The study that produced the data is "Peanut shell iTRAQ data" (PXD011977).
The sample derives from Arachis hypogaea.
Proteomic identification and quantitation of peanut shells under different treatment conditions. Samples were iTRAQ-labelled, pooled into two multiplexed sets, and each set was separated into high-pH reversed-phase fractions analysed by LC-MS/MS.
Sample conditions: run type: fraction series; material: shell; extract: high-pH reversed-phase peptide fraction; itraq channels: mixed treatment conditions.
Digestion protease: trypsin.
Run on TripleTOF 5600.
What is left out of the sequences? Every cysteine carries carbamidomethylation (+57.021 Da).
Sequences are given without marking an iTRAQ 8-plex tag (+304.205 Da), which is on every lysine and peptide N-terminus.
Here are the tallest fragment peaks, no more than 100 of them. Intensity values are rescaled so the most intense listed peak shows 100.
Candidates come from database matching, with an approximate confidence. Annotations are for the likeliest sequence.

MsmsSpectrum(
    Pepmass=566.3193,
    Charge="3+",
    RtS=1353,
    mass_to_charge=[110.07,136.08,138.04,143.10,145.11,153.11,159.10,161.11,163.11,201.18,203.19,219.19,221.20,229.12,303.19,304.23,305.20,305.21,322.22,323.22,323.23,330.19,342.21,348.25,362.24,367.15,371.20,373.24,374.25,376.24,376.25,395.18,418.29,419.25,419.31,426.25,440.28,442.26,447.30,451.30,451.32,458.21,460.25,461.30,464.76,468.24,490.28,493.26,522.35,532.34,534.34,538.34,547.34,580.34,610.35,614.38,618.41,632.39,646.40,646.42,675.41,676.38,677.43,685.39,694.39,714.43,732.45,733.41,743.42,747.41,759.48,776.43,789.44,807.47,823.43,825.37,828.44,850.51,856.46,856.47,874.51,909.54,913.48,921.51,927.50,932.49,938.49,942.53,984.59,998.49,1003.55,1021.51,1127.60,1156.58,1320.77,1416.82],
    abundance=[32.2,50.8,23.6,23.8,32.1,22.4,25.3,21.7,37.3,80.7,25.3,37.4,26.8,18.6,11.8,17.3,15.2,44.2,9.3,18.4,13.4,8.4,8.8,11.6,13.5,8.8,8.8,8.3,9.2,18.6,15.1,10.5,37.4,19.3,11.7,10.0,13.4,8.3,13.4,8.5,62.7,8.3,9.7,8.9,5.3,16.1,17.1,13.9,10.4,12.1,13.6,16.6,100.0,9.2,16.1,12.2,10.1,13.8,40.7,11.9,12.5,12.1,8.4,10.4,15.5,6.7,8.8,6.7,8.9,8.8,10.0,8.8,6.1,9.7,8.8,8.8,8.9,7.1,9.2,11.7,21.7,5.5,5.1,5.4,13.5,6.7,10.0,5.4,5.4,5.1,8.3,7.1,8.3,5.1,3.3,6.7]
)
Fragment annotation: b2 = 547.34; y1 = 451.32; b3 = 646.40; b1 = 418.29; b5 = 874.51; y3 = 694.39; y3-18 = 676.38; a3 = 618.41; b4 = 759.48; y5 = 938.49; y4 = 823.43; b6 = 1003.55
Peptide call: IEVLDEENK
How sure: 0.99
Modifications: only the fixed ones | Formula: C60[13C]14H125N17[15N]2O25 | Theoretical neutral mass: 1695.9504 Da | Mass error: -8.5 ppm | Share of listed intensity explained: 22% | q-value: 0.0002 | From protein: Bet v I/Major latex protein domain-containing protein (Ahy_A07g031750, A0A445C4Y7) | Species: Arachis hypogaea | Measured neutral mass: 1695.936 Da | Stretches of unproven order: E7-N8